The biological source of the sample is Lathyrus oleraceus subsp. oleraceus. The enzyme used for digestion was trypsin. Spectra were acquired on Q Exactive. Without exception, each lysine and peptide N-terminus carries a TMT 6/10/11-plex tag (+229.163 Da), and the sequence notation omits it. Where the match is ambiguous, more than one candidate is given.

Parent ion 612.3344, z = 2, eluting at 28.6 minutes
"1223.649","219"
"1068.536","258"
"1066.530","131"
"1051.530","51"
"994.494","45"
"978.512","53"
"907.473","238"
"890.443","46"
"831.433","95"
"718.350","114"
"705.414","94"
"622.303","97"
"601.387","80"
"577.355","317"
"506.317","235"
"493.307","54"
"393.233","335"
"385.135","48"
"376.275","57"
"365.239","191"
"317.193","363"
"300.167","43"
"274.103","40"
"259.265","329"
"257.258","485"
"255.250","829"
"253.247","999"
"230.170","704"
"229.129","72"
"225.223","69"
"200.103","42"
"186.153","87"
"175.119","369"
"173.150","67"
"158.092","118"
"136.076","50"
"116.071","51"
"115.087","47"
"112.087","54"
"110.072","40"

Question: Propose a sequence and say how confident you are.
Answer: YLAQSDAAR - confident, 99%

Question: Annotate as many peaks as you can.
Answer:
  175.119 y1
  317.193 y3
  718.350 y7
  831.433 y8
  393.233 b1
  506.317 b2
  577.355 b3
  705.414 b4
  907.473 b6
  978.512 b7
  158.092 y1-NH3
  229.129 y2-NH3
  300.167 y3-NH3
  890.443 b6-NH3
  365.239 a1
  274.103 SDA internal
  112.087 Imm-R-NH3
  136.076 Imm-Y
  230.170 intact tag

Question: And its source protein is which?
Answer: Asparagine synthetase [glutamine-hydrolyzing] (KIW84_052709, A0A9D5ACB3, Pisum sativum), residues 248 to 256.

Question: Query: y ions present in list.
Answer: y1, y3, y7 and y8.

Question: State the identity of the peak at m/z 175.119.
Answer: m/z 175.119, ion y1, the last residue (R), charge 1+.